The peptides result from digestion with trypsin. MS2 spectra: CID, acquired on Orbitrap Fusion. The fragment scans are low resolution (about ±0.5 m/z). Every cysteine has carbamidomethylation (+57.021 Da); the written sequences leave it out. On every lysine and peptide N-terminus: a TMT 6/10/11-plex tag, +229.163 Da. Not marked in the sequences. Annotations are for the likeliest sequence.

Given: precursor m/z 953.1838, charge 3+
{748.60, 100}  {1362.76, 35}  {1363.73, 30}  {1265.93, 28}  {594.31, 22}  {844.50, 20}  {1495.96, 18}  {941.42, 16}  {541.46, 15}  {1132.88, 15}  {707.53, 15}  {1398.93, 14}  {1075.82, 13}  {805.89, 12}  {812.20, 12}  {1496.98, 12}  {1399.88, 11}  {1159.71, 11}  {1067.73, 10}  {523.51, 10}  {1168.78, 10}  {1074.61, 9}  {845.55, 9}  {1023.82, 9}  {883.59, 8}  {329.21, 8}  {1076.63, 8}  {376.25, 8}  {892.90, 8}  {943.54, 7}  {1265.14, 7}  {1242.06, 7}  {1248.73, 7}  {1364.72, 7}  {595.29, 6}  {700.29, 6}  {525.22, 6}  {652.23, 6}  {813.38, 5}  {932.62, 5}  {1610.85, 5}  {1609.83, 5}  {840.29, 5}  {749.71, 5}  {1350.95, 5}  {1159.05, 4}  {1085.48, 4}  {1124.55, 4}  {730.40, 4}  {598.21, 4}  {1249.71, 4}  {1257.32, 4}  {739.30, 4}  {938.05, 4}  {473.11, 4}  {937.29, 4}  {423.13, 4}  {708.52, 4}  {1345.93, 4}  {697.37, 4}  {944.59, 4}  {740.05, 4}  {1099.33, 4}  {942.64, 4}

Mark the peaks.
376.25 [y1+] | 523.51 [y2+] | 707.53 [y4+] | 844.50 [y5+] | 943.54 [y6+] | 1074.61 [y7+] | 1398.93 [y10+] | 1495.96 [y11+] | 748.60 [y11++] | 1609.83 [y12+] | 1023.82 [y16++] | 1265.14 [y21++] | 329.21 [b1+] | 541.46 [b3+] | 697.37 [b5+] | 883.59 [b7+] | 1085.48 [b9+] | 1248.73 [b10+] | 1362.76 [b11+] | 730.40 [b12++] | 1132.88 [b19++] | 1242.06 [b21++] | 594.31 [y3+ or y8++] | 708.52 [y4+ 13C] | 845.55 [y5+ 13C] | 944.59 [y6+ 13C] | 1249.71 [b10+ 13C] | 1363.73 [b11+ 13C] | 1399.88 [y10+ 13C] | 1496.98 [y11+ 13C] | 1610.85 [y12+ 13C]

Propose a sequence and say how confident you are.
VPDGVDATTYNPPNIMVHLAFK, 99%

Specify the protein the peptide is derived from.
Uncharacterized protein (PAPYR_9204, A0ABQ8UDQ1), residues 167 to 188.